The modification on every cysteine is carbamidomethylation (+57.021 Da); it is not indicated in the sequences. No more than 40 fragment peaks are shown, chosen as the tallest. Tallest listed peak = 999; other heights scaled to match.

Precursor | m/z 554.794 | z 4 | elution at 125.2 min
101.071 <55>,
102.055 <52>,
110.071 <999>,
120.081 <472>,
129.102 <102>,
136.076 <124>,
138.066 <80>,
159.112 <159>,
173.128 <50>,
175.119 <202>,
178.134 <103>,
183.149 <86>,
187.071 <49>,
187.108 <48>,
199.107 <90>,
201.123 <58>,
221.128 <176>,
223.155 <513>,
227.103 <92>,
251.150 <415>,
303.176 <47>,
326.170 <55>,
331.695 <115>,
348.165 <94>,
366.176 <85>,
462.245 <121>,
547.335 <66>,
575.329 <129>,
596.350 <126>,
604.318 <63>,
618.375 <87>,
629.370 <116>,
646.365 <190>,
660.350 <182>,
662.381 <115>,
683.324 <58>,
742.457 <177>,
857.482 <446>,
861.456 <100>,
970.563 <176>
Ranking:
1. RAYAIAPEPLDLEDPRHPR (confidence 90%)
Modifications: none | Molecular formula: C98H154N30O29 | Share of listed intensity explained: 36% | From protein: 2,3-bisphosphoglycerate-dependent phosphoglycerate mutase (gpmA, Q7WQN2) | Organism: Bordetella bronchiseptica | Neutral mass: 2215.147 Da
Peak identities: 175.12 is y1, 662.38 is y5, 331.70 is y5++, 462.25 is b4, 575.33 is b5, 646.37 is b6, 547.34 is a5, 618.38 is a6, 326.17 is PLD internal, 683.32 is PLDLED internal, 102.06 is imm(E), 110.07 is imm(H), 136.08 is imm(Y)
Apparently also in the isolation window: HLDLGGGLGIR (2+, m/z 554.32): 251.15 is b2, 366.18 is b3, 629.37 is y7, 742.46 is y8, 857.48 is y9, 970.56 is y10

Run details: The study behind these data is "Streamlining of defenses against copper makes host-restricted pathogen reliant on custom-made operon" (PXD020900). Organism(s): Bordetella bronchiseptica. Recorded for this sample: material: cells; medium: Stainer-Scholte medium. Protease used: trypsin. Instrument used: Q Exactive.